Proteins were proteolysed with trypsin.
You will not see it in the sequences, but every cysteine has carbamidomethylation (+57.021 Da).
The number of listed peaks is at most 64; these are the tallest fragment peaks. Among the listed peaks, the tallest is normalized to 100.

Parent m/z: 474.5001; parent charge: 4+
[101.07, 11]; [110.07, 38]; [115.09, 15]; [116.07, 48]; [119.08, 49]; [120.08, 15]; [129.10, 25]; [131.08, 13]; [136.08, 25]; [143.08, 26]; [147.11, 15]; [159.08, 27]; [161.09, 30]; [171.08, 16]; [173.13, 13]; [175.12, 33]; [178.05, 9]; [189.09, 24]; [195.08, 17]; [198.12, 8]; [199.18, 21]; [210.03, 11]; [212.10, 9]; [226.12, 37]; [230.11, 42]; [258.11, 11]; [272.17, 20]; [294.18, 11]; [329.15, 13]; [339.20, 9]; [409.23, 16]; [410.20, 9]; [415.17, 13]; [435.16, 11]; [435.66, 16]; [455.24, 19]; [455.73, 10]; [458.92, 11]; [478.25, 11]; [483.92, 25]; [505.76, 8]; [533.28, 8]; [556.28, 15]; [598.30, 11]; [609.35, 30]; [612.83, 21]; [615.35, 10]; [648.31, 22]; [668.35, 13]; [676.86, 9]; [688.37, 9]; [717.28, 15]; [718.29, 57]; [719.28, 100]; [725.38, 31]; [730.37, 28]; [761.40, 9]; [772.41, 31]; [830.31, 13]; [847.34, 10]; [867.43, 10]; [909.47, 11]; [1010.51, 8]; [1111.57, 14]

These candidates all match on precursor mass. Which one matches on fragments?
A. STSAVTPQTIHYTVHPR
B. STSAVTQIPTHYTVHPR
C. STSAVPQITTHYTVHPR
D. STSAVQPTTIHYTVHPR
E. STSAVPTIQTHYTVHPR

Answer: C
A count of matched b and y ions gives 10 for A, 12 for B, 16 for C, 11 for D and 13 for E.

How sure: 99%
Assignments:
101.07 imm(Q)
110.07 imm(H)
136.08 imm(Y)
161.09 a2
171.08 b2-H2O
175.12 y1
189.09 b2
258.11 b3-H2O
272.17 y2
329.15 b4-H2O
339.20 PQI internal
409.23 y3
455.24 y7^2
483.92 y12^3
505.76 y8^2
556.28 y9^2
609.35 y5
612.83 y10^2
668.35 y11-NH3^2
676.86 y11^2
725.38 y12^2
772.41 y6
909.47 y7
1010.51 y8
1111.57 y9